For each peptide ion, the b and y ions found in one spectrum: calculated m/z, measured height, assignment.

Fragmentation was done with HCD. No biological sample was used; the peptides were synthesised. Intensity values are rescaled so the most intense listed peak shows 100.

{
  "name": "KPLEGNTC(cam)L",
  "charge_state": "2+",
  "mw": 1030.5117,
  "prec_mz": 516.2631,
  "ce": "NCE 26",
  "peaks": [[132.10,43,"y1+"],[226.15,7,"b2+"],[292.13,52,"y2+"],[320.18,1,"b6++"],[339.24,10,"b3+"],[370.70,45,"b7++"],[393.18,9,"y3+"],[450.72,13,"b8++"],[468.28,14,"b4+"],[525.30,4,"b5+"],[564.24,3,"y5+"],[639.35,31,"b6+"],[693.29,3,"y6+"],[740.39,100,"b7+"],[806.37,2,"y7+"],[900.42,74,"b8+"],[903.42,3,"y8+"]]
}

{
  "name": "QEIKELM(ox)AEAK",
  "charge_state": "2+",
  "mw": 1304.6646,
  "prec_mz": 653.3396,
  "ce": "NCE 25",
  "peaks": [[147.11,30,"y1+"],[218.15,100,"y2+"],[258.11,57,"b2+"],[347.19,10,"y3+"],[371.19,29,"b3+"],[418.23,13,"y4+"],[468.25,14,"y8++"],[499.29,4,"b4+"],[524.79,59,"y9++"],[565.27,15,"y5+"],[580.29,17,"b10++"],[589.31,17,"y10++"],[678.35,33,"y6+"],[807.39,56,"y7+"],[888.45,4,"b7+"],[935.49,68,"y8+"],[1048.57,53,"y9+"],[1088.53,35,"b9+"],[1159.57,16,"b10+"]]
}

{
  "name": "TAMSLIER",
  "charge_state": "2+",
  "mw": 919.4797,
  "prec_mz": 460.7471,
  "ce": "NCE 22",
  "peaks": [[173.09,49,"b2+"],[175.12,3,"y1+"],[304.13,5,"b3+"],[304.16,4,"y2+"],[374.70,23,"y6++"],[391.16,4,"b4+"],[410.22,2,"y7++"],[417.25,16,"y3+"],[504.25,2,"b5+"],[530.33,15,"y4+"],[617.36,60,"y5+"],[746.38,1,"b7+"],[748.40,100,"y6+"],[819.44,9,"y7+"]]
}

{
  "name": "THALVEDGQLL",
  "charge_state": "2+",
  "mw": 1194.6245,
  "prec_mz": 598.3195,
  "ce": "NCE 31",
  "peaks": [[132.10,17,"y1+"],[239.11,16,"b2+"],[245.19,36,"y2+"],[261.66,1,"b5++"],[310.15,23,"b3+"],[326.18,2,"b6++"],[383.69,8,"b7++"],[412.20,7,"b8++"],[423.24,34,"b4+"],[476.23,2,"b9++"],[522.30,52,"b5+"],[532.77,2,"b10++"],[651.35,33,"b6+"],[766.37,32,"b7+"],[773.40,2,"y7+"],[823.39,22,"b8+"],[951.45,100,"b9+"],[1064.54,8,"b10+"]]
}